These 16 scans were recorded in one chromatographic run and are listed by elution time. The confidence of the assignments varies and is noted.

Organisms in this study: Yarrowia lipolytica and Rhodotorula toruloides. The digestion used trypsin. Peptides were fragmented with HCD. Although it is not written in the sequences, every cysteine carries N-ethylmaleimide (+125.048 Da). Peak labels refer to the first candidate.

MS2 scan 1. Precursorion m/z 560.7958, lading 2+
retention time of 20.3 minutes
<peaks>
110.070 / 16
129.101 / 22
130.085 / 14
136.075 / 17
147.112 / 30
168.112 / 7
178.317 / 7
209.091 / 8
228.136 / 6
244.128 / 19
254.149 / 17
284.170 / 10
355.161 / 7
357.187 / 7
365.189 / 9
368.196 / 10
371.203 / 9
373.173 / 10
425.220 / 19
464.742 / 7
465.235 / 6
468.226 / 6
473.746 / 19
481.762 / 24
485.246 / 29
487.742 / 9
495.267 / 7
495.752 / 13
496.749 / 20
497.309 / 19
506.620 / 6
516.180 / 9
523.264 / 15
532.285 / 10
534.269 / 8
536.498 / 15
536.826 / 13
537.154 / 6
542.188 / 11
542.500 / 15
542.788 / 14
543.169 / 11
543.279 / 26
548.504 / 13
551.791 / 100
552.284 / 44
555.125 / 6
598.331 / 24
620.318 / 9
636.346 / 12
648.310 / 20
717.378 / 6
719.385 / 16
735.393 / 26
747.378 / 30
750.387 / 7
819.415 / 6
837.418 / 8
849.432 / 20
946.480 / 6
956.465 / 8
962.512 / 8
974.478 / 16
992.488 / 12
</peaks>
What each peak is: 147.112 y1 +K, 284.170 y2 +H, 371.203 y3 +S, 485.246 y4 +N, 598.331 y5 +L, 735.393 y6 +H, 368.196 y6++, 849.432 y7 +N, 425.220 y7++, 962.512 y8 +L, 481.762 y8++, 532.285 y9++ +T, 523.264 b5, 636.346 b6 +L, 750.387 b7 +N, 837.418 b8 +S, 974.478 b9 +H, 487.742 b9++, 129.101 y1-H2O, 130.085 y1-NH3, 468.226 y4-NH3, 717.378 y6-H2O, 254.149 b3-H2O, 819.415 b8-H2O, 956.465 b9-H2O, 495.267 a5, 946.480 a9, 551.791 p-H2O++, 552.284 p-NH3++, 110.070 immonium H
Candidate peptides:
- GTLNHLNSHK [99%]

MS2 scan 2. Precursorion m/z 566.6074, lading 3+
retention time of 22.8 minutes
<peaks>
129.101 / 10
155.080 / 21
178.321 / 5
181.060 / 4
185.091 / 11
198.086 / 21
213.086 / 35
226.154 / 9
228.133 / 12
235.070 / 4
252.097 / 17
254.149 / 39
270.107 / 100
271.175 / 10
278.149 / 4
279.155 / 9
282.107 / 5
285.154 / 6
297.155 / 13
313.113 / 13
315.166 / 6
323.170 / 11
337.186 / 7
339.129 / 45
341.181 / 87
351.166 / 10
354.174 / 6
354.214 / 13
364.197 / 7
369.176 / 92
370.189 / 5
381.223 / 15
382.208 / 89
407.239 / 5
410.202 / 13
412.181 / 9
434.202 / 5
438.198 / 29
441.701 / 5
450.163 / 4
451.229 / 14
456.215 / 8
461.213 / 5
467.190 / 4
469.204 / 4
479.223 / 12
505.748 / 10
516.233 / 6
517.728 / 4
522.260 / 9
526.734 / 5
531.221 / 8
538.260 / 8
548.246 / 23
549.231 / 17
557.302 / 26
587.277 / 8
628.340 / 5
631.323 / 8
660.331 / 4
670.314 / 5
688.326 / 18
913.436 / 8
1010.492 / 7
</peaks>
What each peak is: 557.302 y5, 279.155 y5++, 628.340 y6 +A, 913.436 y9 +D[Dehydrated]TS, 1010.492 y10 +P, 505.748 y10++, 587.277 b5, 688.326 b6 +T, 441.701 b8++ +PD[Dehydrated], 670.314 b6-H2O, 526.734 b10-H2O++, 660.331 a6
Candidate peptides:
- REETATPD[Dehydrated]TSAPSTPR [25%]
- REETATPDT[Dehydrated]SAPSTPR [5%]
The doubt is over which residue is modified.

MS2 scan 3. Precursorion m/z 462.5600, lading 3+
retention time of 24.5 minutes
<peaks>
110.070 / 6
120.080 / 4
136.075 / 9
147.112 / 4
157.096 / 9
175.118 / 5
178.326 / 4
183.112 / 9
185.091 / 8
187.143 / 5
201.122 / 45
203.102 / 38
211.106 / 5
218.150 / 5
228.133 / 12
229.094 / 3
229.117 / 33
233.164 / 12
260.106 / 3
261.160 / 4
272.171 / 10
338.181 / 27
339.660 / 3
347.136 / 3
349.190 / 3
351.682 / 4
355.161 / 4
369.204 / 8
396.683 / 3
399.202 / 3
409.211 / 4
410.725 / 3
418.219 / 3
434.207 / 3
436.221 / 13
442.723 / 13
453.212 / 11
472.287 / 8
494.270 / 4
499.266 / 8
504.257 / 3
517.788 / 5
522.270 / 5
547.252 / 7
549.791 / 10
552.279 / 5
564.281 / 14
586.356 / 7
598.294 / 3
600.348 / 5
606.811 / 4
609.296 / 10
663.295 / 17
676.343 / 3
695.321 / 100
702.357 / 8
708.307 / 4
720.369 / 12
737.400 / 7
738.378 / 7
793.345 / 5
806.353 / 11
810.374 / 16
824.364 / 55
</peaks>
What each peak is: 175.118 y1 +R, 272.171 y2 +P, 472.287 y4 +TV, 600.348 y5 +Q, 737.400 y6 +H, 369.204 y6++, 442.723 y7++ +M[Oxidation], 499.266 y8++ +L, 549.791 y9++ +T, 606.811 y10++ +N, 228.133 y4-NH3++, 720.369 y6-NH3, 410.725 y7-CH4SO++, 434.207 y7-NH3++, 517.788 y9-CH4SO++, 598.294 y10-NH3++, 110.070 immonium H
Candidate peptides:
- DGNTLM[Oxidation]HQTVPR isolated at M+1 [99%]

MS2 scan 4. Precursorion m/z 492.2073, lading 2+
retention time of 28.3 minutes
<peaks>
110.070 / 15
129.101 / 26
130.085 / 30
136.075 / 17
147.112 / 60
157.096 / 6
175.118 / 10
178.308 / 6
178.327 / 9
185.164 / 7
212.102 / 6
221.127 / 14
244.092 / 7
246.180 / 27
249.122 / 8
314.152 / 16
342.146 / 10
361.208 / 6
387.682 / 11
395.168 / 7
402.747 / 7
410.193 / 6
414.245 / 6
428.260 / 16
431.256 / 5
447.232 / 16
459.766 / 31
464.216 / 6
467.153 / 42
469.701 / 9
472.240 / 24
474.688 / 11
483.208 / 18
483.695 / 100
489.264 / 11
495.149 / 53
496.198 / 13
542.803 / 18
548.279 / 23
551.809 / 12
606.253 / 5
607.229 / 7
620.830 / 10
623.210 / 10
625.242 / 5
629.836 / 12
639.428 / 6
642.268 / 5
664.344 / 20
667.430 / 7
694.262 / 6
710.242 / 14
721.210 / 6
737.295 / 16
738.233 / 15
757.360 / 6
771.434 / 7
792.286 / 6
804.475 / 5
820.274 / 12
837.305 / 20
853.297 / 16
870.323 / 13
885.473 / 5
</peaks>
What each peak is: 147.112 y1 +K, 246.180 y2 +V, 361.208 y3 +D, 489.264 y4 +Q, 642.268 y5 +E[Cation:Al], 870.323 y6 +C, 342.146 b2 +LC, 495.149 b3 +E[Cation:Al], 623.210 b4 +Q, 738.233 b5 +D, 837.305 b6 +V, 129.101 y1-H2O, 130.085 y1-NH3, 472.240 y4-NH3, 625.242 y5-NH3, 853.297 y6-NH3, 721.210 b5-NH3, 820.274 b6-NH3, 314.152 a2, 467.153 a3, 710.242 a5, 483.208 p-H2O++, 483.695 p-NH3++, 244.092 internal QD
Candidate peptides:
- LCEQDVK plus an aluminium ion in place of three protons (+23.958 Da), site not determined [90%]

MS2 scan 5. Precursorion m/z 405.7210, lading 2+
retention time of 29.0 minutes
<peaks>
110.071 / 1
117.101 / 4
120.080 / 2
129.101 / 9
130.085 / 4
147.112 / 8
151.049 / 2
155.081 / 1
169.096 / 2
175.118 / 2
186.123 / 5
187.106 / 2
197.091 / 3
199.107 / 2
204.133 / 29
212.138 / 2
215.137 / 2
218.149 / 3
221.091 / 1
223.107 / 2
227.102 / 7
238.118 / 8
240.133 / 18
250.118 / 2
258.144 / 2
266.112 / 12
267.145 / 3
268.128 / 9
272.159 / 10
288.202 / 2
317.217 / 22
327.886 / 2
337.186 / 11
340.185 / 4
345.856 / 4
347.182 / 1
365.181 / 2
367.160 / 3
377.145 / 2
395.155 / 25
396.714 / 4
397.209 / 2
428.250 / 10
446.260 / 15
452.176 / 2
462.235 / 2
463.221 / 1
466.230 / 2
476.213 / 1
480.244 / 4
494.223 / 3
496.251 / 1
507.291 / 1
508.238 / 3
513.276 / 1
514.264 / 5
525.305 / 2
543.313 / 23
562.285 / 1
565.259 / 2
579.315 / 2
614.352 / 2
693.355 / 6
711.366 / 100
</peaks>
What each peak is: 147.112 y1 +K, 204.133 y2 +G, 317.217 y3 +I, 446.260 y4 +E, 543.313 y5 +P, 272.159 y5++, 614.352 y6 +A, 711.366 y7 +N[Ammonia-loss], 197.091 b2 +VN[Ammonia-loss], 268.128 b3 +A, 365.181 b4 +P, 494.223 b5 +E, 129.101 y1-H2O, 130.085 y1-NH3, 186.123 y2-H2O, 187.106 y2-NH3, 428.250 y4-H2O, 525.305 y5-H2O, 693.355 y7-H2O, 347.182 y7-H2O++, 250.118 b3-H2O, 476.213 b5-H2O, 169.096 a2, 240.133 a3, 337.186 a4, 466.230 a5, 396.714 p-H2O++, 397.209 p-NH3++, 199.107 internal PE-CO, 227.102 internal PE, 266.112 internal N[Ammonia-loss]AP, 340.185 internal PEI, 395.155 internal N[Ammonia-loss]APE
Candidate peptides:
- VN[Ammonia-loss]APEIGK [75%]

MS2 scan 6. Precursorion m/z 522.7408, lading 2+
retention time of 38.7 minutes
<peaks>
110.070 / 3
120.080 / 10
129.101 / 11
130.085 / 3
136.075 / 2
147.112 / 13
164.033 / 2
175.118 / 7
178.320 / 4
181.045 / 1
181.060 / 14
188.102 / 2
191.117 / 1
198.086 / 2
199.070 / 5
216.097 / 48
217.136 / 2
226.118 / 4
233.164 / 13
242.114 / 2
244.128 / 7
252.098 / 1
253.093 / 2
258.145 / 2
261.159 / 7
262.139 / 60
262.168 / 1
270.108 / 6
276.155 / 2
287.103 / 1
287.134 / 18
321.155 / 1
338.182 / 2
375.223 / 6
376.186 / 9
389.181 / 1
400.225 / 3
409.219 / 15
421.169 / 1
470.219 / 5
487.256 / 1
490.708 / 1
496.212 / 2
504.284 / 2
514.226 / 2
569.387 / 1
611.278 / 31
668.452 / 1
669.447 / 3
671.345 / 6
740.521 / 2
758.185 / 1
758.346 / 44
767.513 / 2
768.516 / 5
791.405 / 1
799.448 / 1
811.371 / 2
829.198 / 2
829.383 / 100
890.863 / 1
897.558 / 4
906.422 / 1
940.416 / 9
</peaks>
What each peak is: 175.118 y1 +R, 338.182 y2 +Y, 409.219 y3 +A, 611.278 y5 +SD, 758.346 y6 +F, 829.383 y7 +A, 216.097 b2 +SQ, 287.134 b3 +A, 321.155 y2-NH3, 811.371 y7-H2O, 940.416 y8-NH3, 470.219 y8-H2O++, 198.086 b2-H2O, 199.070 b2-NH3, 270.108 b3-NH3, 188.102 a2, 514.226 p-NH3++, 421.169 internal AFSD, 120.080 immonium F, 136.075 immonium Y
Candidate peptides:
- SQAFSDAYR [99%]

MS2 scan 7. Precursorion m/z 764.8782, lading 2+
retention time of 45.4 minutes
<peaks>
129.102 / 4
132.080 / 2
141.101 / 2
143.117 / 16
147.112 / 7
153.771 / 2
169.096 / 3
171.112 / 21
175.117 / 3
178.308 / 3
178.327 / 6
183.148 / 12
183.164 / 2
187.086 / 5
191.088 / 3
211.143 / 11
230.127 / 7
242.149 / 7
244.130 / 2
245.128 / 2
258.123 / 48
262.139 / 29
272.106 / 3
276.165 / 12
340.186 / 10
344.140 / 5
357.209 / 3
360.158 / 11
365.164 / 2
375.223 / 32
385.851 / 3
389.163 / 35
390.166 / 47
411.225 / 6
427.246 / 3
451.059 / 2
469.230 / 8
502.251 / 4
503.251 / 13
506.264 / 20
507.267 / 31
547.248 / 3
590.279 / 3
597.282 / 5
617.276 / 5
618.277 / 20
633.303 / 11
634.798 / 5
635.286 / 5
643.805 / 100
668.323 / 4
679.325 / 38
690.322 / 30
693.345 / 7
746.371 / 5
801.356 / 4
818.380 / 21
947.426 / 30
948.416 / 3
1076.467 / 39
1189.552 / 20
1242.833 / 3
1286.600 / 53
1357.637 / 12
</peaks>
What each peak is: 175.117 y1 +R, 276.165 y2 +T, 633.303 y5 +PME, 690.322 y6 +G, 818.380 y7 +Q, 947.426 y8 +E, 1076.467 y9 +E, 1189.552 y10 +L, 1286.600 y11 +P, 643.805 y11++, 1357.637 y12 +A, 679.325 y12++, 171.112 b2 +AV, 242.149 b3 +A, 801.356 y7-NH3, 634.798 y11-H2O++, 635.286 y11-NH3++, 143.117 a2, 141.101 internal AP-CO, 169.096 internal AP, 183.148 internal PL-CO, 211.143 internal PL, 340.186 internal PLE, 411.225 internal APLE, 469.230 internal PLEE, 597.282 internal PLEEQ
Candidate peptides:
- AVAPLEEQGPMETR isolated at M+1 [99%]

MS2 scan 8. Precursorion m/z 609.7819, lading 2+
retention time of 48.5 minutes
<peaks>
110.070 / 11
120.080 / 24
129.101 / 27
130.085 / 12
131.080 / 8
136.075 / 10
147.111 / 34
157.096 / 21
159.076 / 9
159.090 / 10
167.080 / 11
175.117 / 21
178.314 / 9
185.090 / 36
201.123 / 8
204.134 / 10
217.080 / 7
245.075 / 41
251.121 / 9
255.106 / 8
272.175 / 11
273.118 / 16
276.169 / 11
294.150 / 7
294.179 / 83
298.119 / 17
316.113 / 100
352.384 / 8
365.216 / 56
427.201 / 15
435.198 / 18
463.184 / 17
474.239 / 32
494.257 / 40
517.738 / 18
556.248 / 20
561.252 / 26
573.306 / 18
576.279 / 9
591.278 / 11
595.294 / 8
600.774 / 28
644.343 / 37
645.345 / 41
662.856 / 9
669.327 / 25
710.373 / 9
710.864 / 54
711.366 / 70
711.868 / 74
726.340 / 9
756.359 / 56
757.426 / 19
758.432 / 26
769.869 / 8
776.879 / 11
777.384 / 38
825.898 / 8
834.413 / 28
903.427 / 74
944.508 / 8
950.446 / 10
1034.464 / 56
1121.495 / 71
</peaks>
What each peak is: 175.117 y1 +R, 427.201 y3 +HD, 556.248 y4 +E, 669.327 y5 +L, 756.359 y6 +S, 903.427 y7 +F, 1034.464 y8 +M, 517.738 y8++, 1121.495 y9 +S, 561.252 y9++, 185.090 b2 +PS, 273.118 y2-NH3, 167.080 b2-H2O, 298.119 b3-H2O, 157.096 a2, 600.774 p-H2O++, 110.070 immonium H, 120.080 immonium F
Candidate peptides:
- PSMFSLEHDR [99%]

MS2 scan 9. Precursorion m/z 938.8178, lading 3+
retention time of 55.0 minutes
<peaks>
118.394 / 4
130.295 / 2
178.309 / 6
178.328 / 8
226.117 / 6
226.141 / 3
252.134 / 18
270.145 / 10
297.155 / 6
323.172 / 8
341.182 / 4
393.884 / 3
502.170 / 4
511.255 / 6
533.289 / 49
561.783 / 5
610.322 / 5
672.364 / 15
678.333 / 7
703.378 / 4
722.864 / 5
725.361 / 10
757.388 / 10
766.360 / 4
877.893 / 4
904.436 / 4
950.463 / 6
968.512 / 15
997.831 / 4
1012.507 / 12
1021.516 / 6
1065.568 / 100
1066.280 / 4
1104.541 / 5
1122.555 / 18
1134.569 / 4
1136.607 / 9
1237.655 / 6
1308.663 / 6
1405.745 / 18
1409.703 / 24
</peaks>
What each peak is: 672.364 y7, 968.512 y10 +PAQ, 1065.568 y11 +P, 533.289 y11++, 1136.607 y12 +A, 1237.655 y13 +T, 1405.745 y15 +PA, 703.378 y15++, 610.322 b7, 757.388 b8 +F, 1012.507 b11 +PSA, 1308.663 b14 +PQA, 1409.703 b15 +T, 270.145 b3-H2O, 226.117 internal PQ, 252.134 internal PPG, 297.155 internal APQ, 323.172 internal PPGA, 341.182 internal ATPA
Candidate peptides:
- STVPPGAFPSAPQATPATAPPAQPAGQATK [90%]

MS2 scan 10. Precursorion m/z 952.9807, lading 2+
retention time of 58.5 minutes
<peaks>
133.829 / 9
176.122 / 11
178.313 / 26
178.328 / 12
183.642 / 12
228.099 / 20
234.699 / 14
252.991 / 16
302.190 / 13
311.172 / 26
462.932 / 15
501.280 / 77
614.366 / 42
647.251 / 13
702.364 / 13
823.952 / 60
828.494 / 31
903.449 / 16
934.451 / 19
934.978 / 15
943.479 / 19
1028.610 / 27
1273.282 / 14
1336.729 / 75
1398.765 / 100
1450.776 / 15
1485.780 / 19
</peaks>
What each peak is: 501.280 y4, 614.366 y5 +L, 828.494 y7 +TI, 1028.610 y9 +SL, 1398.765 y13, 1485.780 y14 +S, 228.099 b3-H2O
Candidate peptides:
- SSASSSPDSASLTILPTQR [90%]

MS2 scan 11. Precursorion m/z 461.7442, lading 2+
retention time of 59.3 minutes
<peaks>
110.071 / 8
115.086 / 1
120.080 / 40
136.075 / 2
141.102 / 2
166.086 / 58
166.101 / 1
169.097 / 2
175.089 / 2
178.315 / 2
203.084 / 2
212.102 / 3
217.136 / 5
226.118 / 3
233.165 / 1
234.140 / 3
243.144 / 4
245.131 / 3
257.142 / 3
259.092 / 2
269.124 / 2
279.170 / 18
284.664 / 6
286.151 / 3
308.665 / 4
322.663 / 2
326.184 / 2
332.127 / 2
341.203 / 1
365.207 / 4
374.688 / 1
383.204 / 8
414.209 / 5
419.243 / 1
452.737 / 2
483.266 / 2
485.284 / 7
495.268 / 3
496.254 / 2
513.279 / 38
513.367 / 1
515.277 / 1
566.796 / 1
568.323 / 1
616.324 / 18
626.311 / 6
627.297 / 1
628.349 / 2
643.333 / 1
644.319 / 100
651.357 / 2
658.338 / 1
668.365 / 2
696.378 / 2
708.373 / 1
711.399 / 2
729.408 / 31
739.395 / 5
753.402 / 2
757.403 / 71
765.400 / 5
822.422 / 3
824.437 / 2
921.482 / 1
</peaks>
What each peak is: 166.086 y1 +F, 279.170 y2 +L, 286.151 b2 +ER, 414.209 b3 +Q, 513.279 b4 +V, 257.142 b4++, 644.319 b5 +M, 322.663 b5++, 757.403 b6 +L, 269.124 b2-NH3, 495.268 b4-H2O, 496.254 b4-NH3, 626.311 b5-H2O, 627.297 b5-NH3, 739.395 b6-H2O, 485.284 a4, 616.324 a5, 729.408 a6, 452.737 p-H2O++, 217.136 internal ML-CO, 245.131 internal ML, 515.277 internal RQVM, 120.080 immonium F
Candidate peptides:
- ERQVMLF [95%]

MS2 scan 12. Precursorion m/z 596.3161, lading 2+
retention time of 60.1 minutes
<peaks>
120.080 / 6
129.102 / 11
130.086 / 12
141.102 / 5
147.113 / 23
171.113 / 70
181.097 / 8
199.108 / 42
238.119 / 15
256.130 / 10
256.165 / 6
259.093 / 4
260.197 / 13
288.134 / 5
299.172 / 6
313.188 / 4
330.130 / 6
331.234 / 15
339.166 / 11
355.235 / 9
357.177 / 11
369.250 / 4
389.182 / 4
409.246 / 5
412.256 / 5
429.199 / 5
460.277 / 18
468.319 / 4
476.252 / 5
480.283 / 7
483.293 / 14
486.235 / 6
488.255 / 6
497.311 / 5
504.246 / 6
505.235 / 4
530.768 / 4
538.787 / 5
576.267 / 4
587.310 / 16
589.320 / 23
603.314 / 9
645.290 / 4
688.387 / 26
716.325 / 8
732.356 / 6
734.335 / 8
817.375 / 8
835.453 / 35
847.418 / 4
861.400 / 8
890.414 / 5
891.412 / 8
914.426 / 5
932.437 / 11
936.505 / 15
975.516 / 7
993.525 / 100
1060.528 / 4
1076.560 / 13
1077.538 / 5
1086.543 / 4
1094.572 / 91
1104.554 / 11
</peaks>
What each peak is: 147.113 y1 +K, 260.197 y2 +I, 331.234 y3 +A, 460.277 y4 +E, 589.320 y5 +E, 688.387 y6 +V, 835.453 y7 +F, 936.505 y8 +T, 993.525 y9 +G, 1094.572 y10 +T, 199.108 b2 +PT, 256.130 b3 +G, 357.177 b4 +T, 504.246 b5 +F, 603.314 b6 +V, 732.356 b7 +E, 861.400 b8 +E, 932.437 b9 +A, 129.102 y1-H2O, 130.086 y1-NH3, 975.516 y9-H2O, 1076.560 y10-H2O, 1077.538 y10-NH3, 538.787 y10-H2O++, 181.097 b2-H2O, 238.119 b3-H2O, 339.166 b4-H2O, 486.235 b5-H2O, 914.426 b9-H2O, 171.113 a2, 476.252 a5, 587.310 p-H2O++, 259.093 internal EE, 330.130 internal EEA, 429.199 internal VEEA, 120.080 immonium F
Candidate peptides:
- PTGTFVEEAIK [99%]

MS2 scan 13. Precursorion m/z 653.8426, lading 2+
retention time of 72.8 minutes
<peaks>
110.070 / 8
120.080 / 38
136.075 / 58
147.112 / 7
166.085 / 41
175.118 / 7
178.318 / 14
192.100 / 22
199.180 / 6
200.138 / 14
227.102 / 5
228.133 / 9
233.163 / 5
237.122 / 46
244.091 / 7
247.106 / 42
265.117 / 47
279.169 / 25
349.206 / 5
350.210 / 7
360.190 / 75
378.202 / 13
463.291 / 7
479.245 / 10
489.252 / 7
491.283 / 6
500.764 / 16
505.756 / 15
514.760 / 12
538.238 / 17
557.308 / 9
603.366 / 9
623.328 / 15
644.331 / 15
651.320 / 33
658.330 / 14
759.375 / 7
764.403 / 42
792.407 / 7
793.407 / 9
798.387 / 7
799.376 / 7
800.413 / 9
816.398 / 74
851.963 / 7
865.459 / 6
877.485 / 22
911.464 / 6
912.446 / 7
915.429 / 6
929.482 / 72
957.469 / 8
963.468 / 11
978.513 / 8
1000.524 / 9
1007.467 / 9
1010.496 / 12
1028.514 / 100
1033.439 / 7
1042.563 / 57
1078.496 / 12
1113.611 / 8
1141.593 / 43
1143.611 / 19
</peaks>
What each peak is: 166.085 y1 +F, 279.169 y2 +L, 350.210 y3 +A, 658.330 y6 +HNG, 759.375 y7 +T, 816.398 y8 +G, 929.482 y9 +L, 1042.563 y10 +I, 1143.611 y11 +T, 265.117 b2 +YT, 378.202 b3 +I, 491.283 b4 +L, 957.469 b9, 479.245 b9++, 1028.514 b10 +A, 514.760 b10++, 1141.593 b11 +L, 798.387 y8-H2O, 799.376 y8-NH3, 911.464 y9-H2O, 912.446 y9-NH3, 247.106 b2-H2O, 360.190 b3-H2O, 1010.496 b10-H2O, 505.756 b10-H2O++, 237.122 a2, 463.291 a4, 1000.524 a10, 110.070 immonium H, 120.080 immonium F, 136.075 immonium Y
Candidate peptides:
- YTILGTHNGALF [99%]

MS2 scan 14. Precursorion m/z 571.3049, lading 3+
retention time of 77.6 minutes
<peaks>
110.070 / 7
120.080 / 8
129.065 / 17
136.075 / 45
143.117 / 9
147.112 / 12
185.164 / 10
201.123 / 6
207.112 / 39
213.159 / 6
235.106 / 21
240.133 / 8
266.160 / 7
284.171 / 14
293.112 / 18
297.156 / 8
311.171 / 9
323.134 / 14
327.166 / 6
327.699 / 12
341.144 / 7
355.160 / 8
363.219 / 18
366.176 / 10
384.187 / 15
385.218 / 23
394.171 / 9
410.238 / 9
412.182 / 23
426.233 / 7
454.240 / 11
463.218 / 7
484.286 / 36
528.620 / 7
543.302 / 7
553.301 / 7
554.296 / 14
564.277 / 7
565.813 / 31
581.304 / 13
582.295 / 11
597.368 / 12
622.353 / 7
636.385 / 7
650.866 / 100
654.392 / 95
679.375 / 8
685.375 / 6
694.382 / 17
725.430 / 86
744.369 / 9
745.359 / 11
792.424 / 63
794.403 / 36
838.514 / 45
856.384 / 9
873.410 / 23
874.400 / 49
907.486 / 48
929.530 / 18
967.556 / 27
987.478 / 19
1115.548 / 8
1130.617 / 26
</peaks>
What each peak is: 147.112 y1 +K, 284.171 y2 +H, 385.218 y3 +T, 484.286 y4 +V, 597.368 y5 +I, 654.392 y6 +G, 327.699 y6++, 725.430 y7 +A, 363.219 y7++, 838.514 y8 +L, 967.556 y9 +E, 1130.617 y10 +Y, 565.813 y10++, 622.353 y11++ +L, 650.866 y12++ +G, 694.382 y13++ +S, 792.424 y15++ +N[Ammonia-loss]V, 528.620 y15+++, 129.065 b2 +GA, 412.182 b5 +N[Ammonia-loss]VS, 582.295 b7 +GL, 745.359 b8 +Y, 874.400 b9 +E, 987.478 b10 +L, 1115.548 b12 +AG, 266.160 y2-H2O, 636.385 y6-H2O, 685.375 y13-H2O++, 394.171 b5-H2O, 564.277 b7-H2O, 856.384 b9-H2O, 384.187 a5, 554.296 a7, 185.164 internal IV-CO, 201.123 internal VT, 213.159 internal IV, 293.112 internal YE, 341.144 internal N[Ammonia-loss]VSG, 355.160 internal AN[Ammonia-loss]VS, 463.218 internal GLYE, 110.070 immonium H, 136.075 immonium Y
Candidate peptides:
- GAN[Ammonia-loss]VSGLYELAGIVTHK [75%]

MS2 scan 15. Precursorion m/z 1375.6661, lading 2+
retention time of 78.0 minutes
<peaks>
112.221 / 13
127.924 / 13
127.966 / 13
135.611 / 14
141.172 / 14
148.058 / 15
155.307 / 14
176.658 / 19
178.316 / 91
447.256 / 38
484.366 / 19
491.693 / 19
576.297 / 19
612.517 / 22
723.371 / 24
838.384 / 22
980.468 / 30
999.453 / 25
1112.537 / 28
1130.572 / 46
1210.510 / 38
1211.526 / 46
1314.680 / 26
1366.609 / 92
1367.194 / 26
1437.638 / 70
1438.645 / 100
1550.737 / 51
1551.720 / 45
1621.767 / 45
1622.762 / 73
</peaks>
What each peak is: 447.256 y4, 576.297 y5 +E, 723.371 y6 +F, 838.384 y7 +D, 980.468 y9 +AA, 1210.510 y11 +DD, 1366.609 y13 +GV, 1437.638 y14 +A, 1550.737 y15 +I, 1621.767 y16 +A, 999.453 b10-NH3, 1112.537 b11-NH3, 1438.645 y14 iso1, 1622.762 y16 iso1
Candidate peptides:
- TYLNQGGPNALAIAGVDDAADFEATQK [90%]

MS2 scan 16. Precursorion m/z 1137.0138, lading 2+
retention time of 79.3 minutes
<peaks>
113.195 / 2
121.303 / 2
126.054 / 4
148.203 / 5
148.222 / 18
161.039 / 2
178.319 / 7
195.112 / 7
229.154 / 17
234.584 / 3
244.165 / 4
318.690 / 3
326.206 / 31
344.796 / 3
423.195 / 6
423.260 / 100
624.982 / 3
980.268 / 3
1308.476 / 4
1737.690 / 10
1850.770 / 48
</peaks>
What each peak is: 229.154 y2 +PL, 326.206 y3 +P, 423.260 y4 +P, 1737.690 b17, 1850.770 b18 +I, 195.112 internal PP
Candidate peptides:
- SSEDAMAYAMNHSAEAAIPPPL [60%]